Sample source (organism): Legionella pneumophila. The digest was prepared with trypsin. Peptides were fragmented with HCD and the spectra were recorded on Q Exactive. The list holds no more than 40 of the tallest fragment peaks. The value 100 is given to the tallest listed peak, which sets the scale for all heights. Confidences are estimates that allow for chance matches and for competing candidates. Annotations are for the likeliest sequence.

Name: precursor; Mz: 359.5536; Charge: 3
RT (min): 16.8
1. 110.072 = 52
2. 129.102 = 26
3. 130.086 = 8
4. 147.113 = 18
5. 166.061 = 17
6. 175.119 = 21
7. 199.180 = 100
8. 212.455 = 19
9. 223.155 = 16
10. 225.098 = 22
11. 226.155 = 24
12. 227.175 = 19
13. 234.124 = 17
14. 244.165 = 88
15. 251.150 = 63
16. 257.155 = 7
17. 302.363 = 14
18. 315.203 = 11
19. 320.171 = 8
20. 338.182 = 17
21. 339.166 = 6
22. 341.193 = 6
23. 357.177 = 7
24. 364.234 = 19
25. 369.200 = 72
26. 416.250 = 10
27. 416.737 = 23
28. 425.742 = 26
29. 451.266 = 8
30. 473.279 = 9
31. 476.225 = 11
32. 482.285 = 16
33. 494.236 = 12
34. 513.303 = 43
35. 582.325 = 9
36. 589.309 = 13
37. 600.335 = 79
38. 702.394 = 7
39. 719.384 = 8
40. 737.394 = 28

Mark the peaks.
{"y1": 147.113, "y2": 244.165, "y3": 315.203, "y4": 416.250, "y5": 513.303, "y5++": 257.155, "y6": 600.335, "y7": 737.394, "y7++": 369.200, "y8++": 425.742, "y9++": 482.285, "b2": 227.175, "y1-H2O": 129.102, "y1-NH3": 130.086, "y2-H2O": 226.155, "y6-H2O": 582.325, "y7-H2O": 719.384, "y8-H2O++": 416.737, "y9-H2O++": 473.279, "a2": 199.180, "internal-LH-CO": 223.155, "internal-HS": 225.098, "internal-LH": 251.150, "internal-LHS-H2O": 320.171, "internal-LHS": 338.182, "internal-SPTA": 357.177, "internal-LLH": 364.234, "internal-LLHS": 451.266, "imm(H)": 110.072}

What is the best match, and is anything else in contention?
- LLLHSPTAPK (0.99)

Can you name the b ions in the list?
b2.

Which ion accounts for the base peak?
The annotation at m/z 199.180 is a2, which stands for the first 2 residues (LL), charge 1+, minus CO.

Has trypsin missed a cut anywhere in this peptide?
Count: 0.